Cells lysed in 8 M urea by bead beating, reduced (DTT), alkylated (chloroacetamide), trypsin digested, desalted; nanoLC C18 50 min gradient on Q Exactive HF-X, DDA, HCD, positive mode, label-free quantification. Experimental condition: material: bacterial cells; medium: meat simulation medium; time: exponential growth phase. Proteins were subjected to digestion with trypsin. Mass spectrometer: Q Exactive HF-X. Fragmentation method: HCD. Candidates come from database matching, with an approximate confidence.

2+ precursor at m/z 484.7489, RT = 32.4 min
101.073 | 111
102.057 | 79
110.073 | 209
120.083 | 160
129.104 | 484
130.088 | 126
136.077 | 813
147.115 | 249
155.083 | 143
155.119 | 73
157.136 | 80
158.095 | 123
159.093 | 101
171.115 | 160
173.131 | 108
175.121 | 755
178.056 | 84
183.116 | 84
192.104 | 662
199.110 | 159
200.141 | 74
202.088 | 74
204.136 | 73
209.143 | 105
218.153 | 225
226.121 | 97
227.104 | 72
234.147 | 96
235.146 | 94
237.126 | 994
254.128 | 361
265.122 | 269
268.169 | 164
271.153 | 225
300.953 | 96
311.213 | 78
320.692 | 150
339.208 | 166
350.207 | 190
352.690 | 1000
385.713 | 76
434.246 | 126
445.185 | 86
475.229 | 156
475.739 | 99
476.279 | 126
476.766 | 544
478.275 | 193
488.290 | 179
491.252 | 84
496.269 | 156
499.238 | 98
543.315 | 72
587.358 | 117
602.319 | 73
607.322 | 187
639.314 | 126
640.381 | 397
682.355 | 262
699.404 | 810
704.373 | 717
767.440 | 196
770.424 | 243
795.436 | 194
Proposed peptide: YTPESMLK
How sure: tentative, 45%
Other possibilities: YTPEAM(ox)LK (speculative, 20%)
Different peptides fit this precursor.
Neutral mass: 967.483 Da
Peak assignments for the leading candidate:
101.073 | 111 ?
102.057 | 79 imm E
110.073 | 209 ?
120.083 | 160 ?
129.104 | 484 y1-H2O
130.088 | 126 y1-NH3
136.077 | 813 imm Y
147.115 | 249 y1
155.083 | 143 ?
155.119 | 73 ?
157.136 | 80 ?
158.095 | 123 ?
159.093 | 101 ?
171.115 | 160 ?
173.131 | 108 ?
175.121 | 755 ?
178.056 | 84 ?
183.116 | 84 ?
192.104 | 662 ?
199.110 | 159 ?
200.141 | 74 ?
202.088 | 74 ?
204.136 | 73 ?
209.143 | 105 ?
218.153 | 225 ?
226.121 | 97 ?
227.104 | 72 ?
234.147 | 96 ?
235.146 | 94 ?
237.126 | 994 a2
254.128 | 361 ?
265.122 | 269 b2
268.169 | 164 ?
271.153 | 225 ?
300.953 | 96 ?
311.213 | 78 ?
320.692 | 150 ?
339.208 | 166 ?
350.207 | 190 ?
352.690 | 1000 y6 2+
385.713 | 76 ?
434.246 | 126 ?
445.185 | 86 ?
475.229 | 156 ?
475.739 | 99 parent-H2O 2+
476.279 | 126 ?
476.766 | 544 ?
478.275 | 193 y4
488.290 | 179 ?
491.252 | 84 ?
496.269 | 156 ?
499.238 | 98 ?
543.315 | 72 ?
587.358 | 117 ?
602.319 | 73 ?
607.322 | 187 y5
639.314 | 126 ?
640.381 | 397 ?
682.355 | 262 ?
699.404 | 810 ?
704.373 | 717 y6
767.440 | 196 ?
770.424 | 243 ?
795.436 | 194 ?
Probable second peptide in the scan: NRPQWIR (2+), giving 175.121 (y1), 271.153 (b2), 496.269 (b4), 682.355 (b5), 699.404 (y5), 795.436 (b6)